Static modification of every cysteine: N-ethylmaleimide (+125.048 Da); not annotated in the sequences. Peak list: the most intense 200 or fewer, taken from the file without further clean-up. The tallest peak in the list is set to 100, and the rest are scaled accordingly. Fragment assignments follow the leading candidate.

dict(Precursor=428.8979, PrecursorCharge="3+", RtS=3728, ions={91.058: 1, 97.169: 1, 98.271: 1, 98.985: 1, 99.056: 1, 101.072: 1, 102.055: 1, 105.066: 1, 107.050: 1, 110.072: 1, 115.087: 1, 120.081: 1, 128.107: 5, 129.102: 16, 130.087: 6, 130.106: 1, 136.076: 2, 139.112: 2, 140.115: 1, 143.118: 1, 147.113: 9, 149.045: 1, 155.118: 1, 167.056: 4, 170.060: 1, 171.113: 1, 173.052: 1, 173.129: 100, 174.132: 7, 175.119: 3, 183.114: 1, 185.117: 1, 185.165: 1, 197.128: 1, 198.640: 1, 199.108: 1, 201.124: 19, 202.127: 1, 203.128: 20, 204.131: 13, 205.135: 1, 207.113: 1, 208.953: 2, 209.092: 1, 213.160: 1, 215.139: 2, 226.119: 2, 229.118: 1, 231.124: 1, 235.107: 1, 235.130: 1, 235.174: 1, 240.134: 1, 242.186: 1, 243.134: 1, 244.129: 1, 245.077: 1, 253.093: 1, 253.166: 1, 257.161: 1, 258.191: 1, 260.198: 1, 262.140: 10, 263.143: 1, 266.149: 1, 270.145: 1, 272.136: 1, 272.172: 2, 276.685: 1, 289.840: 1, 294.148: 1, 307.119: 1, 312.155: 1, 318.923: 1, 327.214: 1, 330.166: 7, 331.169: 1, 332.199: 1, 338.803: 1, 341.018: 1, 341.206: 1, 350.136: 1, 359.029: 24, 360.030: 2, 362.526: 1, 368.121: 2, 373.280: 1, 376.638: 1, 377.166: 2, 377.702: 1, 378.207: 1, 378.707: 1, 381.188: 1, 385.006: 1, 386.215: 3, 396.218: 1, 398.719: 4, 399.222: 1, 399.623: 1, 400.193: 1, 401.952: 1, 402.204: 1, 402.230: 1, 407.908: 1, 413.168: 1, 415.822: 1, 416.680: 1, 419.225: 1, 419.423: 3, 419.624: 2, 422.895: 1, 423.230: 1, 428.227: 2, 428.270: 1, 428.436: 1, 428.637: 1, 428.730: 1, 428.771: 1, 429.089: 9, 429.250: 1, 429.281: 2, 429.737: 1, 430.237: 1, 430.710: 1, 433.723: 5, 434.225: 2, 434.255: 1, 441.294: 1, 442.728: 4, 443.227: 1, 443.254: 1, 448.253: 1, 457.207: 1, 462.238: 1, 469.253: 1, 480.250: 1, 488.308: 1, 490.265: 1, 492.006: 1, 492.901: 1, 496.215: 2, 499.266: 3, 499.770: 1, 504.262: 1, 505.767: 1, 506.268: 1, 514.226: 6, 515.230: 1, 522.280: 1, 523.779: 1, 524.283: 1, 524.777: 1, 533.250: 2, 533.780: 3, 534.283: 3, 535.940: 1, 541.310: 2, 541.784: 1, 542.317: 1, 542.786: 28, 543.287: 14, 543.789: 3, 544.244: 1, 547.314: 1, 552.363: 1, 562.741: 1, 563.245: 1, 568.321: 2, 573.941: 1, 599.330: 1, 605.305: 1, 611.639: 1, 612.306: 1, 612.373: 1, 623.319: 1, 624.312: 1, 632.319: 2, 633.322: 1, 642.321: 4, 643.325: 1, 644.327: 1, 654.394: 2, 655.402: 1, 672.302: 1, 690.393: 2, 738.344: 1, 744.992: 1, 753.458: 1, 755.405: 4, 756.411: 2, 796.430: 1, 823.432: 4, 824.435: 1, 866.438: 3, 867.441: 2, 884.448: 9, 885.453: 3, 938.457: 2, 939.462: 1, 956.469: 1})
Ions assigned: 102.055 [immonium E], 110.072 [immonium H], 129.102 [y(1)-H2O], 130.087 [y(1)-NH3], 130.106 [y(1)-H2O M+1], 147.113 [y(1)], 173.129 [a(2)], 174.132 [a(2) M+1], 183.114 [b(2)-H2O], 201.124 [b(2)], 202.127 [b(2) M+1], 215.139 [internal-IE-CO], 242.186 [internal-IK], 243.134 [internal-IE], 244.129 [y(2)-H2O], 253.093 [internal-HD], 262.140 [y(2)], 263.143 [y(2) M+1], 270.145 [b(3)-H2O], 312.155 [internal-SIE-H2O], 330.166 [internal-SIE], 331.169 [internal-SIE M+1], 368.121 [internal-HDD], 377.166 [y(3)], 378.207 [y(6)++], 378.707 [y(6)++ M+1], 381.188 [internal-KHD], 422.895 [p-H2O+++], 423.230 [p-H2O+++ M+1], 433.723 [y(7)-H2O++], 434.225 [y(7)-H2O++ M+1], 442.728 [y(7)++], 443.227 [y(7)++ M+1], 443.254 [internal-ISIE], 490.265 [y(8)-H2O++], 496.215 [y(4)-H2O], 499.266 [y(8)++], 499.770 [y(8)++ M+1], 514.226 [y(4)], 515.230 [y(4) M+1], 533.780 [y(9)-H2O++], 534.283 [y(9)-H2O++ M+1], 542.786 [y(9)++], 543.287 [y(9)++ M+1], 543.789 [y(9)++ M+2], 599.330 [y(10)++], 624.312 [y(5)-H2O], 642.321 [y(5)], 643.325 [y(5) M+1], 753.458 [b(7)-H2O], 755.405 [y(6)], 756.411 [y(6) M+1], 866.438 [y(7)-H2O], 867.441 [y(7)-H2O M+1], 884.448 [y(7)], 885.453 [y(7) M+1]
Peptide candidates: {"SISIEIKHDDK": "secure, 99%"}
Modified residues: none; Elemental formula: C55H93N15O20; Calculated mass: 1283.6721 Da; Backbone bonds with an ion: 10 of 10; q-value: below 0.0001; From protein: Secretory 24CD, isoform C (Sec24CD, M9PC99); Location: 888-898; Taxon: Drosophila melanogaster
Further peaks fit a co-eluting peptide: KGQNLLVM[Oxidation]PNR, charge 3, m/z 429.24; its peaks: 175.119 [y(1)], 386.215 [y(3)], 428.227 [b(4)], 533.250 [y(4)], 541.310 [b(5)], 632.319 [y(5)], 654.394 [b(6)]

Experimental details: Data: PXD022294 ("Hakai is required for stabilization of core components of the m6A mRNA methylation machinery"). Biological source: Drosophila melanogaster. Sample details: strain: S2R+; material: cells; genotype: control knockdown (lacZ dsRNA). Proteolysis was carried out with trypsin. Instrument = Q Exactive Plus; fragmentation = HCD.